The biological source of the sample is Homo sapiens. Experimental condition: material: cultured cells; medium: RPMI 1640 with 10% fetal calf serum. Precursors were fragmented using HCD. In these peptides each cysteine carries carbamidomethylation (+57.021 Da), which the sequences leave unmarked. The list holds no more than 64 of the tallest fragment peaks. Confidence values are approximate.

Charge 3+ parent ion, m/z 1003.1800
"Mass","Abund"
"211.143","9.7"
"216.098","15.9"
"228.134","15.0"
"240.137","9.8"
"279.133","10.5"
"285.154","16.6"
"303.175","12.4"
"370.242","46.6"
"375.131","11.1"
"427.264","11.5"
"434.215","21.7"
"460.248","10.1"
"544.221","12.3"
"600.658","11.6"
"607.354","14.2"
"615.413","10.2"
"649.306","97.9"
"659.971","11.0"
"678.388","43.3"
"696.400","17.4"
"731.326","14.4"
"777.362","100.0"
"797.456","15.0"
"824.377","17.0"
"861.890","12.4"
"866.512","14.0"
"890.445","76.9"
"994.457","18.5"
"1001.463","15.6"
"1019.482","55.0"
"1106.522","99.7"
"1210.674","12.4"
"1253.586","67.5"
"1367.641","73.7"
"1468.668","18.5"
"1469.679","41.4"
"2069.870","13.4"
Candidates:
  GLGGLGGLAGLSSLGLNTTNFSELQSQMQR at M+1: 0.70
  GLGGLGGLAGLSSLGLN[+0.9840]TTNFSELQSQMQR: 0.20
Deamidation and a 13C precursor both add about 1 Da.
Peak assignments, taking the likeliest candidate: 216.098 [int(NT)], 228.134 [b3+], 285.154 [b4+], 303.175 [y2+], 434.215 [y3+], 607.354 [b8-H2O+], 649.306 [y5+], 678.388 [b9-H2O+], 696.400 [b9+], 777.362 [y6+], 866.512 [b11+], 890.445 [y7+], 1019.482 [y8+], 1106.522 [y9+], 1210.674 [b15+], 1253.586 [y10+], 1367.641 [y11+], 1468.668 [y12+], 1469.679 [y12+ M+1]